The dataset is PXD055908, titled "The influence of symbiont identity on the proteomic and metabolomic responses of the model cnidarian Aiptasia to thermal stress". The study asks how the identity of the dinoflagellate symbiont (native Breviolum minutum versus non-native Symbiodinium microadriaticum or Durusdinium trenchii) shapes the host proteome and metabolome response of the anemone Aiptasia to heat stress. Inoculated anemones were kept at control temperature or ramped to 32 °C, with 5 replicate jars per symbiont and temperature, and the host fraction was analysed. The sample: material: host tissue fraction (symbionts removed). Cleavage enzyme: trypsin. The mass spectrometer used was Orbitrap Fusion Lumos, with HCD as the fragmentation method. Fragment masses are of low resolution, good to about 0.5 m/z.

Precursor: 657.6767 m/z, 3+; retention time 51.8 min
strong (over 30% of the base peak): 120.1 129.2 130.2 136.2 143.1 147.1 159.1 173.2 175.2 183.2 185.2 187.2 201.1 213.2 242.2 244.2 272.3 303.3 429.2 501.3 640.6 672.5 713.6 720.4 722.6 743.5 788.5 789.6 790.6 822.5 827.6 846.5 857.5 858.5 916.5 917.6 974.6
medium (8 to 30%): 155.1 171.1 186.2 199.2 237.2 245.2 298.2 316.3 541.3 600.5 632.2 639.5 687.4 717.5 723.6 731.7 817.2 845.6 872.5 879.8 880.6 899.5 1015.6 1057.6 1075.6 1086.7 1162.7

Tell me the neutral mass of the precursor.
Using (m/z − 1.00728) × 3, the mass is 1970.008 Da.

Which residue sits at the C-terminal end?
Residue: arginine (R).

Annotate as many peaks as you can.
| m/z | ion |
|---|---|
| 175.2 | y(1) |
| 185.2 | a(2) |
| 213.2 | b(2) |
| 303.3 | y(2) |
| 717.5 | y(6) |
| 722.6 | y(14)++ |
| 788.5 | y(7) |
| 822.5 | y(16)++ |
| 879.8 | y(17)++ |
| 916.5 | y(8) |
| 917.6 | y(8) M+1 |
| 1015.6 | y(9) |
| 1086.7 | y(10) |

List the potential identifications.
VLDSLGDANAVQAALDDKR, probability 0.99

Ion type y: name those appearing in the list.
y1, y2, y6, y7, y8, y9, y10, y14, y16 and y17.